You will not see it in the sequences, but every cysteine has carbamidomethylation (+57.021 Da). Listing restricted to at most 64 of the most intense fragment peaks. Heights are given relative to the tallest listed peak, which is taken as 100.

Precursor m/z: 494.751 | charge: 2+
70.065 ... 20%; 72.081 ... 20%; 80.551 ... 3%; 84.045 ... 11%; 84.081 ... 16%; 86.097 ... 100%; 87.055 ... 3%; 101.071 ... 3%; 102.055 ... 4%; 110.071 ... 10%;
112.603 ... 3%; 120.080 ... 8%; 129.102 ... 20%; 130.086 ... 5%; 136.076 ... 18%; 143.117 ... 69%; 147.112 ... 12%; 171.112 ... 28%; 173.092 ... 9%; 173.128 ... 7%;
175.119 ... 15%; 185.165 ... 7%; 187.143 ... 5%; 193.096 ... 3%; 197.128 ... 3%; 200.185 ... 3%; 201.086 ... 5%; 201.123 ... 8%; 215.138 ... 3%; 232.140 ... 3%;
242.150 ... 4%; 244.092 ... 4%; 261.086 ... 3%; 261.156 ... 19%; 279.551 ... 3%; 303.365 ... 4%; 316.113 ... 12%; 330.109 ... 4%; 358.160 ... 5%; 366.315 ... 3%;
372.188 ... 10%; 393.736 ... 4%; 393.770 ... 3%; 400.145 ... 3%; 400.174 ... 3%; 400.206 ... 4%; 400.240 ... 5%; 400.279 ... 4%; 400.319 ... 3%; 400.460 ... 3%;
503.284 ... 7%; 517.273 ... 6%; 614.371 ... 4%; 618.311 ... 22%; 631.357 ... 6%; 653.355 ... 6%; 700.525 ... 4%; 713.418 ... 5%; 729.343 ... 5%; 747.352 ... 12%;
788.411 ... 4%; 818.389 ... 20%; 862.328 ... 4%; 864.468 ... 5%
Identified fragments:
y1+ +K 147.11
y2+ +N 261.16
y4+ +IE 503.28
y5+ +D 618.31
y6+ +E 747.35
y7+ +A 818.39
b2+ +GL 171.11
b3+ +A 242.15
y1-H2O+ 129.10
y1-NH3+ 130.09
y3-H2O+ 372.19
y6-H2O+ 729.34
a2+ 143.12
int AE-CO 173.09
int AE 201.09
int EN 244.09
int AED 316.11
int EDI 358.16
immonium E-H2O 84.05
immonium K-NH3 84.08
immonium L/I 86.10
immonium N 87.06
immonium E 102.06
Rank 1: GLAEDIENK
Posterior probability: 0.99
Runners-up: none in contention
Formula: C41H69N11O17; Monoisotopic mass: 987.4873 Da; Matched intensity: 63%; Bonds covered: 6 of 8; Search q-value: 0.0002; Protein match: 116 kDa U5 small nuclear ribonucleoprotein component (A0A3Q0KJE0); Residues: 705-713; Species: Schistosoma mansoni; Residues the ladder does not order: G1-L2, I6-E7

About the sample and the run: The material is from Schistosoma mansoni. Recorded for this sample: material: esophageal fragment of adult worm; time: adult, 45 days after mouse infection. Protein cleavage by trypsin. Source instrument: Q Exactive HF.